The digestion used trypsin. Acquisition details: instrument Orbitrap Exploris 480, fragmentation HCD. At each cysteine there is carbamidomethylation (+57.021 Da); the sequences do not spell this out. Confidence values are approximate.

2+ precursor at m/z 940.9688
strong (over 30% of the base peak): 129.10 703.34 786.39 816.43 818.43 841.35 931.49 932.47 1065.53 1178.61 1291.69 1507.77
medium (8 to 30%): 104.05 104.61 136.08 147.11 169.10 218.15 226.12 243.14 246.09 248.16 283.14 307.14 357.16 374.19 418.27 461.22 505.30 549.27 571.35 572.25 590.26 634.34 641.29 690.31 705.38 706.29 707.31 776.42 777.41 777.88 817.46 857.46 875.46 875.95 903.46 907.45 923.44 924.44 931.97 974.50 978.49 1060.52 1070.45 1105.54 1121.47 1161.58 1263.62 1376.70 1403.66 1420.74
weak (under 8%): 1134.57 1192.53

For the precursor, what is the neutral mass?
1879.923 Da, found by subtracting 1.00728 from the m/z and multiplying the difference by 2.

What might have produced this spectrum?
MNKSELISAMAAESGLTK - 90%

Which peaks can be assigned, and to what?
immonium M (104.05) | y1-H2O (129.10) | y1 (147.11) | NK internal (243.14) | b2 (246.09) | y2 (248.16) | b3-NH3 (357.16) | b3 (374.19) | y4 (418.27) | b4 (461.22) | y5 (505.30) | b5-H2O (572.25) | b5 (590.26) | y6 (634.34) | b6 (703.34) | y7 (705.38) | y8 (776.42) | b7 (816.43) | y16^2 (818.43) | y17^2 (875.46) | b8 (903.46) | y9 (907.45) | p-H2O^2 (931.97) | p-NH3^2 (932.47) | b9 (974.50) | y10 (978.49) | y11 (1065.53) | b10 (1105.54) | y12-NH3 (1161.58) | y12 (1178.61) | y13 (1291.69) | y14 (1420.74) | y15 (1507.77)

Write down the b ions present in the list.
b2, b3, b4, b5, b6, b7, b8, b9 and b10.

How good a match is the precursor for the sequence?
Taking 940.9764 as the calculated m/z, the error equals -8.1 ppm.